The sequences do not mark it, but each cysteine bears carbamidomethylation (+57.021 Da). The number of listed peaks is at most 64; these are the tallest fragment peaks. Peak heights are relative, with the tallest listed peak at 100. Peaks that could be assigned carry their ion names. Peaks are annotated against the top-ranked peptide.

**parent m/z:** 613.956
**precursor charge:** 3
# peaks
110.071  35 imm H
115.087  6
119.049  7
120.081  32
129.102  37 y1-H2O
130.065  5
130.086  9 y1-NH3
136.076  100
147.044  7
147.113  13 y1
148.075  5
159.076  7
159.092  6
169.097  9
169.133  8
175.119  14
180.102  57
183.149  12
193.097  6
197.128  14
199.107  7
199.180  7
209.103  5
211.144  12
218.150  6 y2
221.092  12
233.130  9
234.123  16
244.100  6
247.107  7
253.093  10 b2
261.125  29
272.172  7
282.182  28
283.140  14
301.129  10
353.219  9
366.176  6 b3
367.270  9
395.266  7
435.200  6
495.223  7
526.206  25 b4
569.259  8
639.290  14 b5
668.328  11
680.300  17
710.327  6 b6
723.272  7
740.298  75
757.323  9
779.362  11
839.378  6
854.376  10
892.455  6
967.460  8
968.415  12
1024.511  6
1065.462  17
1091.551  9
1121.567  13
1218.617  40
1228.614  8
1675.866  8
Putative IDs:
* HDLCIASADEDPANIAK [90%]
Mods: only the fixed ones | Calculated monoisotopic mass: 1838.8469 Da | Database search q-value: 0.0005 | Observed mass: 1838.846 Da

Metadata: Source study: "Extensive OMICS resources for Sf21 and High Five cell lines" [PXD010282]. Species in the dataset: Spodoptera frugiperda and Trichoplusia ni. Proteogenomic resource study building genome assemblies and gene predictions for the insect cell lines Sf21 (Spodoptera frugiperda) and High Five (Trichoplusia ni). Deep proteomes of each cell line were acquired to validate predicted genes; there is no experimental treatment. Recorded for this sample: strain: Sf21; material: cells; extract: tryptic peptides, high pH reversed-phase prefractionated; method: MaxQuant Andromeda peak list, HCD FTMS. Digestion was done with trypsin. These are deconvoluted peaks, so an ion of higher charge, the precursor included, can appear at its 1+ m/z.